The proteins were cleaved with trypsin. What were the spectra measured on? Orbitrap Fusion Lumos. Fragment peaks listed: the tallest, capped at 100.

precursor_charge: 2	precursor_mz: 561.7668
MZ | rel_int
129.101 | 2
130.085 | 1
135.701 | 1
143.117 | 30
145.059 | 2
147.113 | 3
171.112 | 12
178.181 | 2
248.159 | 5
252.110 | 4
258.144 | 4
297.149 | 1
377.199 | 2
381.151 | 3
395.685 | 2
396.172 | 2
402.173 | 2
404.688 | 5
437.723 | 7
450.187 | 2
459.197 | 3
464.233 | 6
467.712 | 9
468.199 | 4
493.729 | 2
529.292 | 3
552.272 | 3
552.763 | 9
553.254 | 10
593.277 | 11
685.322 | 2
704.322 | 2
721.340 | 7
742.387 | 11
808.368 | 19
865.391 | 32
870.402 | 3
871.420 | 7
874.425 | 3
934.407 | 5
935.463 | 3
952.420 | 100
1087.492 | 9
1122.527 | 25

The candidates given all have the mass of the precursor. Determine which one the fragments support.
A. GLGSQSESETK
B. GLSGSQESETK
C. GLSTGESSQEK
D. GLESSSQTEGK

It's B: GLSGSQESETK. Matching the b and y ions to the spectrum gives 9 for A, 12 for B, 5 for C and 3 for D.

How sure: 99%
What each peak is: 129.101 is y1-H2O | 130.085 is y1-NH3 | 143.117 is a2 | 145.059 is internal-SG | 147.113 is y1 | 171.112 is b2 | 248.159 is y2 | 258.144 is b3 | 377.199 is y3 | 395.685 is y7-H2O++ | 396.172 is y7-NH3++ | 404.688 is y7++ | 464.233 is y4 | 467.712 is y9-H2O++ | 468.199 is y9-NH3++ | 552.763 is precursor-H2O++ | 553.254 is precursor-NH3++ | 593.277 is y5 | 721.340 is y6 | 808.368 is y7 | 865.391 is y8 | 934.407 is y9-H2O | 952.420 is y9 | 1122.527 is precursor